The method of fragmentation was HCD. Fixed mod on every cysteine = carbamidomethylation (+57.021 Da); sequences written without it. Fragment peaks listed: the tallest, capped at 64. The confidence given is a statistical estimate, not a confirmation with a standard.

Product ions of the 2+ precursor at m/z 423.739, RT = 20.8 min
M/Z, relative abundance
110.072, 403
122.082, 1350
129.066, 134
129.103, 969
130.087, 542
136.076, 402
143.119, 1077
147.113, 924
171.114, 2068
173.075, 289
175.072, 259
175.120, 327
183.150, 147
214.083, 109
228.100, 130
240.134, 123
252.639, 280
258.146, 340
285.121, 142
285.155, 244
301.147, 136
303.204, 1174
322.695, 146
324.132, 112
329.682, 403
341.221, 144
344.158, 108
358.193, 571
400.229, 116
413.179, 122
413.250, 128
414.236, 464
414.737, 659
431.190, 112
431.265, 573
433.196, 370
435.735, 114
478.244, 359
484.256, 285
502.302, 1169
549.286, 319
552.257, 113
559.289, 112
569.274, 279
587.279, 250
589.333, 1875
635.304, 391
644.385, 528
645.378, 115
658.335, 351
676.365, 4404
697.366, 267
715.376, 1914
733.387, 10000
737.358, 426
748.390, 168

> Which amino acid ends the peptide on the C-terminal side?
Lysine (K)

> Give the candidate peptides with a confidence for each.
LGSSAQGVK, 99%

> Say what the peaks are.
y1-H2O = 129.103, y1-NH3 = 130.087, a2 = 143.119, y1 = 147.113, b2 = 171.114, int SS = 175.072, b3-H2O = 240.134, b3 = 258.146, int QGV = 285.155, y3 = 303.204, y7-H2O++ = 329.682, int SAQG = 344.158, y8-H2O++ = 358.193, y4-H2O = 413.250, y4-NH3 = 414.236, prec-H2O++ = 414.737, y4 = 431.265, y5 = 502.302, y6 = 589.333, y7 = 676.365, y8-H2O = 715.376, y8 = 733.387

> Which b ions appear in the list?
b2 and b3.

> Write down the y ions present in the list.
y1, y3, y4, y5, y6, y7 and y8.

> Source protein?
Probable palmitoyltransferase ZDHHC11B (ZDHHC11B, P0C7U3), residues 306 to 314; it is shared, with other genes numbering 1.

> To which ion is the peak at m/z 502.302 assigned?
The identity of the m/z 502.302 peak is y5: the last 5 residues (AQGVK), charge 1+.